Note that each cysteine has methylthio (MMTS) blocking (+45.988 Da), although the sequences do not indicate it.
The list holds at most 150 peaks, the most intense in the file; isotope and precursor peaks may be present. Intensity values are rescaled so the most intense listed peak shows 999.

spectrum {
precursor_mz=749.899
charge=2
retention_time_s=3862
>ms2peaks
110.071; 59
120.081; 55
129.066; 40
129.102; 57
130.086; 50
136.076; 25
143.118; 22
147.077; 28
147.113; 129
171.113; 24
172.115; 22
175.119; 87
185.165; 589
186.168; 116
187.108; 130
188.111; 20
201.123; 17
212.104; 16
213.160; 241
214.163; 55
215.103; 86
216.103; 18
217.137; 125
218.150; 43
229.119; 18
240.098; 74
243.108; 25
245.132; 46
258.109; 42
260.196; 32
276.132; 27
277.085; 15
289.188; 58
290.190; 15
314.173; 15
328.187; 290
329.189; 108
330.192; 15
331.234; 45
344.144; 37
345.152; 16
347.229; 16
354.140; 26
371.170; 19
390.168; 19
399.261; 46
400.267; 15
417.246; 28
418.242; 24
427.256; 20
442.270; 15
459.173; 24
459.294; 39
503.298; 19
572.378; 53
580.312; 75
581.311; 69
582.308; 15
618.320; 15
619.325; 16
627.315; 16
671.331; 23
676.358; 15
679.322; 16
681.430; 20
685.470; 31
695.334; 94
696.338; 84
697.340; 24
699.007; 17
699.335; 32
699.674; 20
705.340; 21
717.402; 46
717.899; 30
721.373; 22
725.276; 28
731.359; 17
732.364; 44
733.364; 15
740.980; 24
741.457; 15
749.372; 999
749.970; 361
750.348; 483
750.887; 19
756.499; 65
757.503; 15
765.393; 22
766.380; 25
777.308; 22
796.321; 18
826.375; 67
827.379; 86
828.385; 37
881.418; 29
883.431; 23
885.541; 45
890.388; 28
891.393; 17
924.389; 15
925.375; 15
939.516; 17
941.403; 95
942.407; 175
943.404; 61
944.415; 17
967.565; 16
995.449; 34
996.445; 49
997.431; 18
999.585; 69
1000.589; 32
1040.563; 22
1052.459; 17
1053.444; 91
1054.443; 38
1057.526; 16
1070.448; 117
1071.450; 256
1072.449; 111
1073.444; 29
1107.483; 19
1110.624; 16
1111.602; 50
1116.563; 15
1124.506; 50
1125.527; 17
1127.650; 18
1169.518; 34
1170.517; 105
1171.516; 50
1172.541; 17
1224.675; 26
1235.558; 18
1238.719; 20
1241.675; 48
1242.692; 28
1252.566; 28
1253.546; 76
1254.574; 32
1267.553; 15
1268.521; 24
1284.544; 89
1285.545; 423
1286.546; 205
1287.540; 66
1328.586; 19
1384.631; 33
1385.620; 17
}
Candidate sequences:
* EQNQNEALLQAIK: 90%
Monoisotopic mass: 1497.7787 Da; Share of listed intensity explained: 10%; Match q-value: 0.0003; Protein's organism: Rattus norvegicus; Observed mass: 1497.783 Da
Annotation: 129.102 [y1-H2O], 130.086 [y1-NH3], 147.113 [y1], 240.098 [b2-H2O], 258.109 [b2], 260.196 [y2], 331.234 [y3], 354.140 [b3-H2O], 442.270 [y4-NH3], 459.294 [y4], 572.378 [y5], 685.470 [y6], 756.499 [y7], 757.503 [y7 13C], 796.321 [b7-H2O], 885.541 [y8], 999.585 [y9], 1000.589 [y9 13C], 1110.624 [y10-NH3], 1127.650 [y10], 1241.675 [y11]
Further peaks fit a co-eluting peptide: MIEQDDFDINTR, 2+, precursor 748.84. Ions: 175.119 [y1], 245.132 [b2], 503.298 [y4], 618.320 [y5], 765.393 [y6], 995.449 [y8]

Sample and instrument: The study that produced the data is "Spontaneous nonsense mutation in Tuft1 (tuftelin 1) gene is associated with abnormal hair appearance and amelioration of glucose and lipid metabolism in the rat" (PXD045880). Taxonomy: Rattus norvegicus. Sample conditions: strain: BXH6 recombinant inbred; material: liver; genotype: wild type. Enzyme: trypsin. Spectra from Orbitrap Exploris 480, fragmentation method HCD.